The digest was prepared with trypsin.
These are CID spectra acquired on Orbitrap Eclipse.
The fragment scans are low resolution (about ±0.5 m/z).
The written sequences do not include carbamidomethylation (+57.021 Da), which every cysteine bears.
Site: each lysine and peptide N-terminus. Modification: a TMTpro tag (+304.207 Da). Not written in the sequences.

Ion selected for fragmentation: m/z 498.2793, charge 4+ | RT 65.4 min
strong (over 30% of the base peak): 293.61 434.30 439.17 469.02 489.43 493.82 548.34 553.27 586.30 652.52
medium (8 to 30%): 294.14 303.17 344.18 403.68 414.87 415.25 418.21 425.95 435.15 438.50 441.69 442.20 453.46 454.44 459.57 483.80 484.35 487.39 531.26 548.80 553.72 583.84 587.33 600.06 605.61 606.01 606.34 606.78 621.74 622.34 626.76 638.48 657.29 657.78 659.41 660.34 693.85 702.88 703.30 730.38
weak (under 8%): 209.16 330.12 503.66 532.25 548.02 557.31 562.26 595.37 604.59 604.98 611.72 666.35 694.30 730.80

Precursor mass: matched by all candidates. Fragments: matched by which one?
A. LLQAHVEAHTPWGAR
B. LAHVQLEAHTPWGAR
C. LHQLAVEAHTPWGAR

Which one? A, LLQAHVEAHTPWGAR.

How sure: almost certain, 99%
Assigned peaks: 469.02 -> b_10+++, 489.43 -> y_4+, 586.30 -> y_5+, 548.34 -> b_7++, 493.82 -> parent-H2O++++, 652.52 -> b_9++, 434.30 -> b_5++, 702.88 -> b_10++, 531.26 -> b_2+, 730.38 -> b_4+ or y_13++, 659.41 -> b_3+, 418.21 -> b_1+, 483.80 -> b_6++, 587.33 -> y_5+ isotope, 583.84 -> b_8++, 303.17 -> y_3+, 562.26 -> y_10++, 666.35 -> y_12++, 532.25 -> b_2+ isotope